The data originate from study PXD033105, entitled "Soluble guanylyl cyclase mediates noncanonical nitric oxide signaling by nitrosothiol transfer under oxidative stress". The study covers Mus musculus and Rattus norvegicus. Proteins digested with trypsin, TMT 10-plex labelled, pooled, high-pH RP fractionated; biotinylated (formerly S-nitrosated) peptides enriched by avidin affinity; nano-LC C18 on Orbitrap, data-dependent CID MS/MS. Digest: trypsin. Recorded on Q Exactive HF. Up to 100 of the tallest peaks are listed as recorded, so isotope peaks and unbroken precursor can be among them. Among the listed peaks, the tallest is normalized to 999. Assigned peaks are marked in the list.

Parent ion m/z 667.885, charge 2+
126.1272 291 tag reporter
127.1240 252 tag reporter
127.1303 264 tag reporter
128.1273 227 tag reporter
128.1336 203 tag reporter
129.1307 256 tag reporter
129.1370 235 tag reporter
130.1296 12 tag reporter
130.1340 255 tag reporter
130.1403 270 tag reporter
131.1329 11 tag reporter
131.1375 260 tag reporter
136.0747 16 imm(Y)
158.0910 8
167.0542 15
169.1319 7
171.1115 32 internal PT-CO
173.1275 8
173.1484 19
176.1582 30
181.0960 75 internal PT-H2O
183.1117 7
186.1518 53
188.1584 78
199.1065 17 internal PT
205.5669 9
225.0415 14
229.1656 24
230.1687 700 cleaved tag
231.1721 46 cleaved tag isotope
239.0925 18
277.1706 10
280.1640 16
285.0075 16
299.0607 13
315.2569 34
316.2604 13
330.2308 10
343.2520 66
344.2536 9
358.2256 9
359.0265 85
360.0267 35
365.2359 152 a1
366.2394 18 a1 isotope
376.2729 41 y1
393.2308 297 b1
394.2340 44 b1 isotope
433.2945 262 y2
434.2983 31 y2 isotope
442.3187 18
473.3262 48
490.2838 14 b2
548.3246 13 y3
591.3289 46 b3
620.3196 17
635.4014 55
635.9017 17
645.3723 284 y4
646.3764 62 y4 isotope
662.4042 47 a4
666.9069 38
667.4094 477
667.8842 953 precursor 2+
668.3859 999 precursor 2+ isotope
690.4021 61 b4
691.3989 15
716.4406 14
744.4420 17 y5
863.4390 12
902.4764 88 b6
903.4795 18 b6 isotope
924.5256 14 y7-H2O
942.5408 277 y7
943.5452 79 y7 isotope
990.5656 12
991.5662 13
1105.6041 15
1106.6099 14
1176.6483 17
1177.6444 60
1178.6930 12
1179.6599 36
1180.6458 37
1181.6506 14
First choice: (tmt)-YPTVPDGK(tmt)
Probability: 0.99
Modified residues: a TMT 6/10/11-plex tag on the N-terminus and a TMT 6/10/11-plex tag on K8
Calculated monoisotopic mass: 1333.7647 Da
Intensity explained: 82%
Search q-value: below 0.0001